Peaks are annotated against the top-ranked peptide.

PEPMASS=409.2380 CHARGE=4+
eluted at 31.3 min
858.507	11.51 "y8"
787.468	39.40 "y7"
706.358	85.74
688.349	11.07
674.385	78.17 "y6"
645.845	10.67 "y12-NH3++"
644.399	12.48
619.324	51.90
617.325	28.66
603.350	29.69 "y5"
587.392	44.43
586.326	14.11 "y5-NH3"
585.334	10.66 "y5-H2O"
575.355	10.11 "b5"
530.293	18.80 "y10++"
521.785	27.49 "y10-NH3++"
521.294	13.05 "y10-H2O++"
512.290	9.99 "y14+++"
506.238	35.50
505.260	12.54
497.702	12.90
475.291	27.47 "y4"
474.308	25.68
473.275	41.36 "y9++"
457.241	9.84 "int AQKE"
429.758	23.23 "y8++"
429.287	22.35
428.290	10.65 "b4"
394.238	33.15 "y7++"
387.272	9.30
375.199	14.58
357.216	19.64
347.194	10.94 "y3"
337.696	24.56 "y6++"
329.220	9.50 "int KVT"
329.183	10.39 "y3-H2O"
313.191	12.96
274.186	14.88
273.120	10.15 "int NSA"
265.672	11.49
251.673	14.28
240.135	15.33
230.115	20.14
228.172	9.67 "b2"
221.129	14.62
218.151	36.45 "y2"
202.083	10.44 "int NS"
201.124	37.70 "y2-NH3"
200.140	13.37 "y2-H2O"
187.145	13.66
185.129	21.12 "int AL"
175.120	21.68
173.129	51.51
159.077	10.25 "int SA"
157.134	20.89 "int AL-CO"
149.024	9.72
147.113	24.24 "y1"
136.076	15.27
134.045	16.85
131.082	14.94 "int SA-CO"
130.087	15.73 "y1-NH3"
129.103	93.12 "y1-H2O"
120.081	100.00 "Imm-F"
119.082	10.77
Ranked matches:
1) VKVTFNSALAQKEAK (99%)
Elemental formula: C73H124N20O22 | Monoisotopic mass: 1632.9199 Da | Error: +1.8 ppm | Share of listed intensity explained: 59% | Cleavages seen: 13 of 14 | Protein match: Integral membrane protein 2B (ITM2B, Q9Y287) | Protein positions: 2-16 | Taxon: Homo sapiens | Residues whose order the peaks leave open: V3-T4

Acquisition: Organism: Homo sapiens. Proteins were digested with trypsin. Method used for fragmentation: HCD.